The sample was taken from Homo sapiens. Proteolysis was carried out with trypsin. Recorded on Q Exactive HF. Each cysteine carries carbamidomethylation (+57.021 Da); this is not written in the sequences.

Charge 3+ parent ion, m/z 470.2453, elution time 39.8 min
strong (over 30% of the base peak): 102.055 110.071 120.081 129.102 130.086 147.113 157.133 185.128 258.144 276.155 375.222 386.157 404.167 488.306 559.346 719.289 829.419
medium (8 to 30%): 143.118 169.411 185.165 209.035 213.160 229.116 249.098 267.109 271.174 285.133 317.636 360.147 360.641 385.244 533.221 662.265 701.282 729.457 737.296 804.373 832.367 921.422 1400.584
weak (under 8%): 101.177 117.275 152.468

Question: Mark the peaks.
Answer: {"y1": 147.113, "y2": 276.155, "y3": 375.222, "y4": 488.306, "y5": 559.346, "y7": 729.457, "b2": 267.109, "b3": 404.167, "b6": 737.296, "b8": 921.422, "y1-H2O": 129.102, "y1-NH3": 130.086, "y2-H2O": 258.144, "y5-H2O(2+)": 271.174, "b2-H2O": 249.098, "b3-H2O": 386.157, "b4-H2O": 533.221, "b5-H2O": 662.265, "b6-H2O": 719.289, "b6-H2O(2+)": 360.147, "b7-H2O": 832.367, "a1": 102.055, "IA-CO internal": 157.133, "IA internal": 185.128, "LV-CO internal": 185.165, "LV internal": 213.160, "VE internal": 229.116, "HF internal": 285.133, "H immonium": 110.071, "F immonium": 120.081}

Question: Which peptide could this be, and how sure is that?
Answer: {"EHHFEGIALVEK": "near certain, 99%"}

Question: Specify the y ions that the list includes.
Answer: y1, y2, y3, y4, y5 and y7.

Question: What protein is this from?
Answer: Aldo-keto reductase family 7 member A3 (AKR7A3, O95154), residues 239 to 250 (shared; other genes: 1).

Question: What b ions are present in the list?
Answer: b2, b3, b6 and b8.